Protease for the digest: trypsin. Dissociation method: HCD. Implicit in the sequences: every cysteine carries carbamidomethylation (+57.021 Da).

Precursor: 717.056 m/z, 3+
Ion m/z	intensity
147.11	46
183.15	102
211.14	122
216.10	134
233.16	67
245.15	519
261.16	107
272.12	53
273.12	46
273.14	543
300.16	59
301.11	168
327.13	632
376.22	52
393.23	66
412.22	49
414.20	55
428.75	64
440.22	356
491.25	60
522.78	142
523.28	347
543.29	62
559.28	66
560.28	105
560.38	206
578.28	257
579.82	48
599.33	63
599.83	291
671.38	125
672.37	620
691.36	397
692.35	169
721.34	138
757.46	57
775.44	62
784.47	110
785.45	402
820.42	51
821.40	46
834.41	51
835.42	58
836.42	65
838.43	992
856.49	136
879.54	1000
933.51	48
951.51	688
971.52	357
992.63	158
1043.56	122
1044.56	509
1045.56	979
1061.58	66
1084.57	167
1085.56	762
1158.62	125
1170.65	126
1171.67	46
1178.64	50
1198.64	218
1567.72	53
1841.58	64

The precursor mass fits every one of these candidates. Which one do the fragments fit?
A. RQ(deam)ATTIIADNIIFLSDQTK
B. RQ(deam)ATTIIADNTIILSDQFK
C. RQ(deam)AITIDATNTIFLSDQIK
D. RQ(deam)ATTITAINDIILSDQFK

A
Count the b and y ions that match: 19 for A, 11 for B, 5 for C and 3 for D.

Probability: 0.99
Interpreted peaks: y1 147.11, internal IF-CO 233.16, internal IF 261.16, internal IAD 300.16, internal ADN 301.11, y3 376.22, b7++ 393.23, internal IADN 414.20, b8++ 428.75, y4 491.25, b10++ 543.29, b5 559.28, y5 578.28, b11++ 599.83, b6 672.37, y6 691.36, a7 757.46, b7 785.45, y7-H2O 820.42, y7-NH3 821.40, y7 838.43, b8 856.49, y8-H2O 933.51, y8 951.51, b9 971.52, b10 1085.56, a11 1170.65, y10 1178.64, b11 1198.64